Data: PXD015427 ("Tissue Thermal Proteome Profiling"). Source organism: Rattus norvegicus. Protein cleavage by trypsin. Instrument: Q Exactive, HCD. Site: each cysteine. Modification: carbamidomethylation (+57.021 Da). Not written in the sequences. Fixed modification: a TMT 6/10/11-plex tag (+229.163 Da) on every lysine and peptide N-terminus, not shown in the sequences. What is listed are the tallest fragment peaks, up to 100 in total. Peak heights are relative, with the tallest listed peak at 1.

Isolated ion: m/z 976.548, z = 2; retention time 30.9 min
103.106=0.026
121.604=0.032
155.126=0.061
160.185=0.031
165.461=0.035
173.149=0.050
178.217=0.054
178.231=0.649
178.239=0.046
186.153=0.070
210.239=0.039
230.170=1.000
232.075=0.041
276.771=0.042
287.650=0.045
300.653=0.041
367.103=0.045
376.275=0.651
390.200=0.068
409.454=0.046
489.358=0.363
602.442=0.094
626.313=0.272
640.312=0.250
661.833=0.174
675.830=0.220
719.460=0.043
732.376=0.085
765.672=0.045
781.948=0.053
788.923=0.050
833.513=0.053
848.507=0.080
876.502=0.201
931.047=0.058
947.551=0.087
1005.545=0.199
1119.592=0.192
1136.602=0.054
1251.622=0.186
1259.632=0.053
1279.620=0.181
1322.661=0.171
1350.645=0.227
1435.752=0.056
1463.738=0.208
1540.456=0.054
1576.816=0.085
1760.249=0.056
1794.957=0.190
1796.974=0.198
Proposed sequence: CKEENCAILK (99%)
Chemical formula: C75[13C]12H149N18[15N]3O24S2
Theoretical neutral mass: 1951.0839 Da
Matched intensity: 66%
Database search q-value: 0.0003
Order taken from the database: K2-E3
Fragment matches:
| m/z | ion |
|---|---|
| 230.17 | intact tag |
| 232.08 | internal CA |
| 376.28 | y1 |
| 390.20 | b1 |
| 489.36 | y2 |
| 602.44 | y3 |
| 640.31 | b6^2+ |
| 675.83 | b7^2+ |
| 719.46 | a2 |
| 732.38 | b8^2+ |
| 781.95 | y9^2+ |
| 788.92 | b9^2+ |
| 833.51 | y5 |
| 848.51 | a3 |
| 876.50 | b3 |
| 947.55 | y6 |
| 1005.55 | b4 |
| 1119.59 | b5 |
| 1251.62 | a6 |
| 1279.62 | b6 |
| 1322.66 | a7 |
| 1350.65 | b7 |
| 1435.75 | a8 |
| 1463.74 | b8 |
| 1576.82 | b9 |